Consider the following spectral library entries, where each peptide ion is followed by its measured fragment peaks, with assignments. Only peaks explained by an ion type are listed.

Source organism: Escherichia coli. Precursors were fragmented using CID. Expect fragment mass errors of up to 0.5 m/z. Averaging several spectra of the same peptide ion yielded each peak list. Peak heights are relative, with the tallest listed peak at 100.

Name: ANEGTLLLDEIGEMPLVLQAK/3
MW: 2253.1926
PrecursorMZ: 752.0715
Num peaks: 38
346.10 27 y3
384.90 49 y7^2
450.40 22 y8^2
459.20 51 y4
460.30 19 y4 13C
558.30 24 y5
569.10 17 b6-NH3
585.10 14 b11^2
586.30 20 b6
664.30 13 y12^2
671.30 13 y6
678.40 77 b13^2
681.30 14 b7-H2O
699.20 24 b7
721.80 41 y13^2
734.80 34 b14-H2O^2
768.40 100 y7
769.40 46 y7 13C
778.60 23 y14^2
792.30 14 b15^2
794.40 15 b8-H2O
795.30 36 b8-NH3
796.30 17 b8-NH3 13C
812.20 43 b8
813.30 19 b8 13C
835.20 19 y15^2
898.40 64 b17^2
927.30 13 b9
955.00 52 b18^2
1028.40 13 y9
1054.70 20 b20^2
1085.40 35 y10
1169.40 27 b11
1170.40 18 b11 13C
1355.50 100 b13
1356.50 64 b13 13C
1486.50 33 b14
1487.50 22 b14 13C
Match confidence: 99%

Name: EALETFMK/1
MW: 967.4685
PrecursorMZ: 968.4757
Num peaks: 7
526.20 18 y4 or b5-H2O
655.20 13 y5
656.30 3 y5 13C
673.10 12 b6-H2O
674.20 3 b6-H2O 13C
804.20 9 b7-H2O
950.40 100 p-H2O
Match confidence: 99%